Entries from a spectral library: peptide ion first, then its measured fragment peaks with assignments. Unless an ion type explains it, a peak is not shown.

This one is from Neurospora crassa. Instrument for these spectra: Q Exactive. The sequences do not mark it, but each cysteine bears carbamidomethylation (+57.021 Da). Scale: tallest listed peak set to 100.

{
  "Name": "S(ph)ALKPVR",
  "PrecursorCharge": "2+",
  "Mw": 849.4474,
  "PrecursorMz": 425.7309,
  "mass": [112.087, 141.066, 157.110, 158.092, 175.119, 254.150, 274.187, 353.230, 371.241, 376.743, 499.337, 612.422],
  "i": [34, 8, 12, 17, 100, 32, 35, 4, 94, 24, 40, 7],
  "ion": ["imm. R-NH3", "b2-H3PO4", "y1-H2O", "y1-NH3", "y1", "b3-H3PO4", "y2", "y3-H2O", "y3", "p-H3PO4^2", "y4", "y5"]
}
P(correct): 99%